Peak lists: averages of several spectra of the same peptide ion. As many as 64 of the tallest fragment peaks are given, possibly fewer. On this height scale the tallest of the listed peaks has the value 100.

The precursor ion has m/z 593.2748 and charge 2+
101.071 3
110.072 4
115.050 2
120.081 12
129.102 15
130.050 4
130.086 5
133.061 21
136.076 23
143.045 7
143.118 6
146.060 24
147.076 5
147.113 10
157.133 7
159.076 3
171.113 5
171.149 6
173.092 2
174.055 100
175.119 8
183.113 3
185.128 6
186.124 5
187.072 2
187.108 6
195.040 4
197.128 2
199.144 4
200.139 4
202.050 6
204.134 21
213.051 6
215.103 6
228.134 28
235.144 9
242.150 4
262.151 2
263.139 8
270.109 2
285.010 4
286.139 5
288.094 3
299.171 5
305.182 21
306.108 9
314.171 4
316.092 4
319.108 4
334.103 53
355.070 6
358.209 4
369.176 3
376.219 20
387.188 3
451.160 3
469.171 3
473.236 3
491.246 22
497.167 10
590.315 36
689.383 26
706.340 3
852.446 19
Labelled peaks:
y1-H2O 129.10
y1-NH3 130.09
Imm-Y 136.08
y1 147.11
int(TG) 159.08
int(VV-CO) 171.15
int(AT) 173.09
y2-H2O 186.12
int(DA) 187.07
y2-NH3 187.11
int(VV) 199.14
y2 204.13
int(VD) 215.10
int(YV-CO) 235.14
int(YV) 263.14
int(VDA) 286.14
y3 305.18
a2 306.11
int(VVD) 314.17
b2-H2O 316.09
b2 334.10
y4-H2O 358.21
y4 376.22
int(VDAT) 387.19
a3 469.17
y5-H2O 473.24
y5 491.25
b3 497.17
y6 590.32
y7 689.38
y8 852.45
Sequence: DW(+31.99)YVVDATGK 0.99
Molecular formula: C53H76N12O19; Intensity explained: 54%; Protein's organism: Escherichia coli

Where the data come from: Sampled organism(s): Escherichia coli. Peptide fragmentation: HCD.